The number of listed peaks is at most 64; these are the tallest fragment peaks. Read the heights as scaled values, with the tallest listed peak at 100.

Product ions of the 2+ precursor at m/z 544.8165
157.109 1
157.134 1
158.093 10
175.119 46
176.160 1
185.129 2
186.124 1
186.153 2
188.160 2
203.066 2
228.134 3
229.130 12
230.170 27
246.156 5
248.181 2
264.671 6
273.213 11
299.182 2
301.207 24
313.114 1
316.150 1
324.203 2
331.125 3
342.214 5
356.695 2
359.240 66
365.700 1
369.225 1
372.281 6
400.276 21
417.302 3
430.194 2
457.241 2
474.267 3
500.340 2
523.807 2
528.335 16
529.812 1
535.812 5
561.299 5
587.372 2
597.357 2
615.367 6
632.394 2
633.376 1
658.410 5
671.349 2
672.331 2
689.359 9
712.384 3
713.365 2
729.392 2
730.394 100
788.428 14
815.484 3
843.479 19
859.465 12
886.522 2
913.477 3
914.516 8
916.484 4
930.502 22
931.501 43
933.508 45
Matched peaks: 175.119 y1, 246.156 y2, 359.240 y3, 474.267 y4, 561.299 y5, 689.359 y6, 788.428 y7, 301.207 b1, 400.276 b2, 528.335 b3, 615.367 b4, 730.394 b5, 843.479 b6, 914.516 b7, 157.109 y1-H2O, 158.093 y1-NH3, 229.130 y2-NH3, 342.214 y3-NH3, 457.241 y4-NH3, 671.349 y6-H2O, 672.331 y6-NH3, 597.357 b4-H2O, 712.384 b5-H2O, 713.365 b5-NH3, 273.213 a1, 372.281 a2, 500.340 a3, 587.372 a4, 815.484 a6, 886.522 a7, 535.812 precursor-H2O++, 157.134 int. LA-CO, 185.129 int. LA, 203.066 int. SD, 228.134 int. VQ, 313.114 int. QSD-H2O, 316.150 int. SDL, 331.125 int. QSD, 430.194 int. VQSD, 230.170 whole tag
Shortlist: {"[TMT6plex]-AVQSDLAR": "high, 99%"}
Calculated mass: 1087.6189 Da
Precursor mass error: -0.4 ppm
Bond coverage: 7 of 7
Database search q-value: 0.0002
Source protein: peptidylprolyl isomerase (zda, Q7K3D4)
Precursor neutral mass: 1087.618 Da
Residues whose order the peaks leave open: none

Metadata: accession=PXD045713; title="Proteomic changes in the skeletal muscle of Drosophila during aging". Organism(s): Drosophila melanogaster. The sample: run type: fraction series; strain: w1118; material: thorax (skeletal muscle), male; mixed conditions: age 1 week and 8 weeks; fraction: 9. Enzyme: trypsin. Instrument = Orbitrap Fusion; fragmentation = HCD.